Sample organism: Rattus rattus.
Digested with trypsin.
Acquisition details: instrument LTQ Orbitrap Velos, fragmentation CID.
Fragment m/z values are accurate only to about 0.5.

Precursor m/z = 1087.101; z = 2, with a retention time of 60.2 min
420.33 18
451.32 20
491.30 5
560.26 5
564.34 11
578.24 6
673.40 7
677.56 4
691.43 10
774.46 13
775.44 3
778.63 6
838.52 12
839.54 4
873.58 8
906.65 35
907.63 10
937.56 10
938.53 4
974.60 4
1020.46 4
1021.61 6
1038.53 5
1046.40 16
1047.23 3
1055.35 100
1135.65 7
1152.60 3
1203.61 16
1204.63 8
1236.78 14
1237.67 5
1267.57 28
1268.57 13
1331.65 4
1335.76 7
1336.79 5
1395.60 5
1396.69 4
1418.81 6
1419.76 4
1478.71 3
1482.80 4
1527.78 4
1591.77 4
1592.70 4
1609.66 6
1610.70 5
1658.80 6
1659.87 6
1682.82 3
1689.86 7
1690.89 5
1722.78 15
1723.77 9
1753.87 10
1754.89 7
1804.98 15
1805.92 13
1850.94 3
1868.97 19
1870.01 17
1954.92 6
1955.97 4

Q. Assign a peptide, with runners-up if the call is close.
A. [iTRAQ8plex]-DASLM[Oxidation]VTNDGATILK[iTRAQ8plex]
Confidence: high

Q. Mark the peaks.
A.
b1 420.33
y1 451.32
b2 491.30
b3-H2O 560.26
y2 564.34
b3 578.24
b4-H2O 673.40
y3 677.56
b4 691.43
y4 778.63
b5 838.52
b5 isotope 839.54
y6 906.65
y6 isotope 907.63
b6 937.56
b6 isotope 938.53
b7-H2O 1020.46
y7 1021.61
b7 1038.53
b8 1152.60
y9 1236.78
y9 isotope 1237.67
b9 1267.57
b9 isotope 1268.57
y10 1335.76
y10 isotope 1336.79
b11 1395.60
b11 isotope 1396.69
b12-H2O 1478.71
y11 1482.80
b13-H2O 1591.77
b13 1609.66
b13 isotope 1610.70
y13 1682.82
b14 1722.78
b14 isotope 1723.77
y14 1753.87
y14 isotope 1754.89

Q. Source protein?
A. T-complex protein 1 subunit beta (Cct2, Q5XIM9, Rattus norvegicus), residues 58 to 72.

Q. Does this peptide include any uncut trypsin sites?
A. No missed cleavages.

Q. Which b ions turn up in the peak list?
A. b1, b2, b3, b4, b5, b6, b7, b8, b9, b11, b13 and b14.

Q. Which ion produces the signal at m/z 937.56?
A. m/z 937.56 is labelled b6, which refers to the first 6 residues (DASLMV), charge 1+.